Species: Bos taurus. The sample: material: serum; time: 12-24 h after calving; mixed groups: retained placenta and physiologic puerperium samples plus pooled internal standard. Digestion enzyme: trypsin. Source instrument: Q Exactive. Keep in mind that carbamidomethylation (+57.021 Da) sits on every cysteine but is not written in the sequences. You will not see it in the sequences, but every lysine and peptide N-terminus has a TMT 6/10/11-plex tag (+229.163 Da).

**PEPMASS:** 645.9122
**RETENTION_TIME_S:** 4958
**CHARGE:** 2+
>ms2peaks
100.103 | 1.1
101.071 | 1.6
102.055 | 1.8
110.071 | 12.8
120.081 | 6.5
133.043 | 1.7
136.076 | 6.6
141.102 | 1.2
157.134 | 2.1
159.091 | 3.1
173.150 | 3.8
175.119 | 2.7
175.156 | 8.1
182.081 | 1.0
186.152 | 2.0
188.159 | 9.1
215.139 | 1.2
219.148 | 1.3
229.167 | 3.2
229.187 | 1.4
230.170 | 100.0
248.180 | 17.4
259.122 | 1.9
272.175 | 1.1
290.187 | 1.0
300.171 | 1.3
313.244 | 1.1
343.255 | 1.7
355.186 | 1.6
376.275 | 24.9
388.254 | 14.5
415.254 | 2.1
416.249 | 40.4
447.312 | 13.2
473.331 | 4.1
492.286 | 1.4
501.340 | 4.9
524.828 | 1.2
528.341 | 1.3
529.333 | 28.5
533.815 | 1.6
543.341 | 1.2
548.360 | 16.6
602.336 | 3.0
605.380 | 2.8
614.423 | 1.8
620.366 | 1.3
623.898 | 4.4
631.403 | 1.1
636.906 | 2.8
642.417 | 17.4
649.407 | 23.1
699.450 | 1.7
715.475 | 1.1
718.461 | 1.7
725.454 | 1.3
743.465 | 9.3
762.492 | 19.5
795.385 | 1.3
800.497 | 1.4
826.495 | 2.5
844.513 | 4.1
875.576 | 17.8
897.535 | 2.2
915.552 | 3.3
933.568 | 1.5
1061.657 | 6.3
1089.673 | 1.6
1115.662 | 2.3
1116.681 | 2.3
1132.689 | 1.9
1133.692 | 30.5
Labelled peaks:
159.091	immonium W
215.139	internal LT
230.170	cleaved tag
376.275	y1
388.254	a1
416.249	b1
447.312	y2
501.340	a2
529.333	b2
548.360	y3
614.423	a3
631.403	y4-H2O
636.906	p-H2O++
642.417	b3
649.407	y4
725.454	b4-H2O
743.465	b4
762.492	y5
826.495	b5-H2O
844.513	b5
875.576	y6
897.535	b6-H2O
915.552	b6
Putative peptide: WLLTTAK
Chance of being right: 99%
Modified residues: only the fixed ones
Share of listed intensity explained: 67%
Backbone bonds with an ion: 6 of 6
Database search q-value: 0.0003
Source protein: Haptoglobin (HP, Q2TBU0)
Protein's organism: Bos taurus
Observed mass: 1289.810 Da
Residues the ladder does not order: none